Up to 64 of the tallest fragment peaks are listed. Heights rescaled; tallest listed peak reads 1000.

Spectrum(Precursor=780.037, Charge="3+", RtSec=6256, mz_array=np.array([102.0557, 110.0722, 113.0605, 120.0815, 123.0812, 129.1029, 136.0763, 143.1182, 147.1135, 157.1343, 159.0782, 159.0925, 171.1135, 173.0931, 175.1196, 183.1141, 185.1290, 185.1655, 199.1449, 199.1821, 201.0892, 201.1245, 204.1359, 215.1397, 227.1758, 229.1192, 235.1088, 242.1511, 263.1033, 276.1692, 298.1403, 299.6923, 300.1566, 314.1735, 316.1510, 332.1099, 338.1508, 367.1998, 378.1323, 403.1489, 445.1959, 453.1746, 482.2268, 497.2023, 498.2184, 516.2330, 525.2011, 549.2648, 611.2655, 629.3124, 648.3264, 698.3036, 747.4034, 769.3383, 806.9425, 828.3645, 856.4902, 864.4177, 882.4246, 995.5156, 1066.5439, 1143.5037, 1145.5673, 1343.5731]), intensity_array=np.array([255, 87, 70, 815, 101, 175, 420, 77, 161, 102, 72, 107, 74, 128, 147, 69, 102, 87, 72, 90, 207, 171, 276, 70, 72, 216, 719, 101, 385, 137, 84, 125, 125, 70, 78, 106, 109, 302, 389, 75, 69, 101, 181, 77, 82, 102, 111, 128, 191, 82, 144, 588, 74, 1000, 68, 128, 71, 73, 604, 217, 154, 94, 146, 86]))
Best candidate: DFDFW(kyn)LSEVEALLASEDYGK (prob. 85%)
Modifications: oxidation to kynurenine on W5
Molecular formula: C107H152N22O37
From protein: Spectrin alpha chain, non-erythrocytic 1 (SPTAN1, Q13813)
Protein's organism: Homo sapiens
Order not fixed by the main ion series: D1-F2, W5-L6, S7-V9
Assigned peaks: 147.1135 -> y1 +K, 204.1359 -> y2 +G, 367.1998 -> y3 +Y, 482.2268 -> y4 +D, 611.2655 -> y5 +E, 698.3036 -> y6 +S, 769.3383 -> y7 +A, 882.4246 -> y8 +L, 995.5156 -> y9 +L, 1066.5439 -> y10 +A, 263.1033 -> b2 +DF, 378.1323 -> b3 +D, 525.2011 -> b4 +F, 828.3645 -> b6 +W(kyn)L, 1143.5037 -> b9 +SEV, 1343.5731 -> b11 +EA, 129.1029 -> y1-H2O, 864.4177 -> y8-H2O, 235.1088 -> a2, 497.2023 -> a4, 157.1343 -> int AL-CO, 159.0782 -> int AS, 173.0931 -> int EA-CO, 183.1141 -> int LS-H2O, 185.1290 -> int AL, 199.1821 -> int LL-CO, 201.0892 -> int EA, 201.1245 -> int LS, 227.1758 -> int LL, 229.1192 -> int EV, 298.1403 -> int SEV-H2O, 300.1566 -> int VEA, 314.1735 -> int EAL, 316.1510 -> int SEV, 332.1099 -> int SED, 338.1508 -> int FW(kyn), 403.1489 -> int ASED, 445.1959 -> int SEVE, 102.0557 -> immonium E, 120.0815 -> immonium F, 136.0763 -> immonium Y, 159.0925 -> immonium W

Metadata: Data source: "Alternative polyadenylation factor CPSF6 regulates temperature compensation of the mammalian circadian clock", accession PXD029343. The sample derives from Homo sapiens. Recorded for this sample: strain: U-2 OS; material: cells. Digestion of the proteins employed trypsin. Mass spectrometer Q Exactive HF, fragmentation HCD.